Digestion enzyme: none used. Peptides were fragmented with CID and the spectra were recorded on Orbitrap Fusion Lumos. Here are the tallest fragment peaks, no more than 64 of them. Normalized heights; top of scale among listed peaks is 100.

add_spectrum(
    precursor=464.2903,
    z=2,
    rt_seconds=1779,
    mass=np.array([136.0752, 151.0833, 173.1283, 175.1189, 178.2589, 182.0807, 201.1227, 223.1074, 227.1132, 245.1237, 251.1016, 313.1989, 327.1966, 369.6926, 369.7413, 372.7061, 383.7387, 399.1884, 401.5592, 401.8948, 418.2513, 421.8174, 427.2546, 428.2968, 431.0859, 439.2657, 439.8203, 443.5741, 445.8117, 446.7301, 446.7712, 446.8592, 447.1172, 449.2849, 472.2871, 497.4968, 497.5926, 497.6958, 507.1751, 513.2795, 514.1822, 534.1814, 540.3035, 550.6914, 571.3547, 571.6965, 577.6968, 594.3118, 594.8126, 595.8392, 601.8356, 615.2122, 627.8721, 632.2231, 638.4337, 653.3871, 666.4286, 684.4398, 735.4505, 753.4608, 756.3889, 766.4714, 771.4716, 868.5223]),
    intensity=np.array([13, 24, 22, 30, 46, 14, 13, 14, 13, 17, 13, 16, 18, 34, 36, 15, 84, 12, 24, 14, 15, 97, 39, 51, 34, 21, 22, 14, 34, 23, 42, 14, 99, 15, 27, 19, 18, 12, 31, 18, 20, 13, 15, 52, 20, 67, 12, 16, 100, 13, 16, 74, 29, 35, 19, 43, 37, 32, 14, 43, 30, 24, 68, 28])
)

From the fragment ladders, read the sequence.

The neutral mass is 926.566 Da for the 2+ precursor at m/z 464.2903.

y series, C-terminal end first, starting from the mass of water plus a proton (19.018):
y1 175.1189: +156.1011 = R
y? 472.2871: +297.1682 = a gap that this step does not resolve
y? 571.3547: +99.0676 = V
y? 684.4398: +113.0851 = L/I
y? 771.4716: +87.0318 = S
Beyond the last y ion, up to the whole peptide (MH+): 156.10 = R

b series, reading in from the N-terminus, initial value a proton (1.007):
b? 666.4286: +665.4213 = a gap that this step does not resolve
b? 753.4608: +87.0322 = S
Gap from the last b ion to MH+ - H2O: 156.10 = R

Given the precursor mass, the b ion at 666.4286 and the y ion at 472.2871 break bonds that are 210.14 apart: a gap (could be L/I + P, in either order)

Result: RSLV{210.14}SR, incomplete where a mass is shown. Read L as L or I.

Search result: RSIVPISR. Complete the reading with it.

PI accounts for the 210.14 gap (calc. 210.137).
Its calculated mass is 926.566 Da, and the precursor gives 926.566.

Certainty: confident
Assigned peaks: 771.4716 -> y7 | 753.4608 -> b7 | 666.4286 -> b6 | 684.4398 -> y6 | 175.1189 -> y1 | 472.2871 -> y4 | 439.2657 -> b4-NH3 | 571.3547 -> y5 | 638.4337 -> a6 | 245.1237 -> y2-NH3 | 735.4505 -> b7-H2O | 227.1132 -> b2-NH3